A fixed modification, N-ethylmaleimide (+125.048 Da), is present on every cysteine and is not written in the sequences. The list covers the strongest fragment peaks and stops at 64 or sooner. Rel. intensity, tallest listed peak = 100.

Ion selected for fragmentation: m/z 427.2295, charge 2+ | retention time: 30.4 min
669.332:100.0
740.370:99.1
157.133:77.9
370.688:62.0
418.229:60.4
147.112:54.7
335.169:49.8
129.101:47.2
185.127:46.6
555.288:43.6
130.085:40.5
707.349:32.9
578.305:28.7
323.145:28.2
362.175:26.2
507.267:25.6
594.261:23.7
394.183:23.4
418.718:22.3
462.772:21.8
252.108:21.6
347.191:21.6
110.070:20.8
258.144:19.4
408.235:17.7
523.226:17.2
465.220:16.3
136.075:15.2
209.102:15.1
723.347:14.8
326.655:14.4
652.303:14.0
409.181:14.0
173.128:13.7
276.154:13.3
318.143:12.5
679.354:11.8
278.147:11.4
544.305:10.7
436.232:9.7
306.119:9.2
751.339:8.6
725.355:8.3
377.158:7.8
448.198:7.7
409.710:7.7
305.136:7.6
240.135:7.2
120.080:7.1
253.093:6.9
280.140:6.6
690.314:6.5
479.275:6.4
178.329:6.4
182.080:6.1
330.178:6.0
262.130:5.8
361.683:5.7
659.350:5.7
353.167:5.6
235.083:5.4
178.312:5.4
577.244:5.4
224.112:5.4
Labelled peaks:
| m/z | ion |
|---|---|
| 147.112 | y1 +K |
| 276.154 | y2 +E |
| 347.191 | y3 +A |
| 418.229 | y4 +A |
| 555.288 | y5 +H |
| 278.147 | y5++ |
| 669.332 | y6 +N |
| 335.169 | y6++ |
| 740.370 | y7 +A |
| 370.688 | y7++ |
| 185.127 | b2 +LA |
| 436.232 | b4 +NH |
| 507.267 | b5 +A |
| 578.305 | b6 +A |
| 707.349 | b7 +E |
| 129.101 | y1-H2O |
| 130.085 | y1-NH3 |
| 258.144 | y2-H2O |
| 652.303 | y6-NH3 |
| 326.655 | y6-NH3++ |
| 723.347 | y7-NH3 |
| 361.683 | y7-H2O++ |
| 362.175 | y7-NH3++ |
| 690.314 | b7-NH3 |
| 157.133 | a2 |
| 408.235 | a4 |
| 479.275 | a5 |
| 679.354 | a7 |
| 418.718 | parent-NH3++ |
| 209.102 | HA internal |
| 224.112 | NH-CO internal |
| 252.108 | NH internal |
| 280.140 | HAA internal |
| 323.145 | ANH internal |
| 394.183 | ANHA internal |
| 409.181 | HAAE internal |
| 110.070 | imm. H |
Peptide matches:
1) LANHAAEK (secure, 99%)
Elemental formula: C36H60N12O12
Monoisotopic mass: 852.4454 Da
Share of listed intensity explained: 81%
Protein: Adenosine kinase (FGENESH: predicted gene_1.17, A0A0K3CAI2)
Location: 178-185
Peptide ends: one end was not made by the enzyme
Residues the ladder does not order: none

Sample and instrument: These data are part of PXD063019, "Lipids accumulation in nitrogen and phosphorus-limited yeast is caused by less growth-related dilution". The study's record names Yarrowia lipolytica and Rhodotorula toruloides. The sample: strain: IFO0880; material: cells; method: label-free data-dependent acquisition, Orbitrap Fusion Lumos. Digestion of the proteins employed trypsin. MS2 fragmentation method: HCD.